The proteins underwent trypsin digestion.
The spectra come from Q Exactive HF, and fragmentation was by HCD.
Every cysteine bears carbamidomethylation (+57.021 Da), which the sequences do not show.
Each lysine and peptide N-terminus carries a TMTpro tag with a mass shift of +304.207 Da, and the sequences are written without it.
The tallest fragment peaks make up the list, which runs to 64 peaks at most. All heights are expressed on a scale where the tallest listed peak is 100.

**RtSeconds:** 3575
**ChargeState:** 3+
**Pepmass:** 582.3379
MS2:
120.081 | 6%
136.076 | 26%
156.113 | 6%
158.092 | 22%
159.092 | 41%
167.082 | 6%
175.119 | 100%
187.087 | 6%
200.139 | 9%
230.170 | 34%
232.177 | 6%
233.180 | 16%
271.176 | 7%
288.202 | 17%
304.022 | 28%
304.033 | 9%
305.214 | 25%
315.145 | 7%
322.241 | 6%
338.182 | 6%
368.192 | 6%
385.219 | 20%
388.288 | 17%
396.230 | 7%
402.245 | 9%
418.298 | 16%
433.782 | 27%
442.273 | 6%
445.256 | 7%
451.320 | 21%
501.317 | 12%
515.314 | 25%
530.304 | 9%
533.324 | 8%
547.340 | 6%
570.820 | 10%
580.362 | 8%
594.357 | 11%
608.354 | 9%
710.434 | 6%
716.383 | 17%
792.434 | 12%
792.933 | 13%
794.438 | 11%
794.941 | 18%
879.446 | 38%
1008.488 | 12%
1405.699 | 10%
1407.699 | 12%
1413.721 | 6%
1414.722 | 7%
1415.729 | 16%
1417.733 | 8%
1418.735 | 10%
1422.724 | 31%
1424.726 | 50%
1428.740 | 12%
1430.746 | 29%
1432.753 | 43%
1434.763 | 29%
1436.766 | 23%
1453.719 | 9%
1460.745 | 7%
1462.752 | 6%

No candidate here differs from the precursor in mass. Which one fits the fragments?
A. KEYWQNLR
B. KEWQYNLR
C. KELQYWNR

The answer is KEYWQNLR, option A. Matched fragment ions of the b and y series: 10 for A, 6 for B and 4 for C.

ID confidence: 99%
Fragment matches: 175.119 (y1 +R); 288.202 (y2 +L); 402.245 (y3 +N); 530.304 (y4 +Q); 716.383 (y5 +W); 879.446 (y6 +Y); 1008.488 (y7 +E); 433.782 (b2^2+ +KE); 515.314 (b3^2+ +Y); 608.354 (b4^2+ +W); 158.092 (y1-NH3); 271.176 (y2-NH3); 385.219 (y3-NH3); 136.076 (imm Y); 159.092 (imm W); 305.214 (intact tag)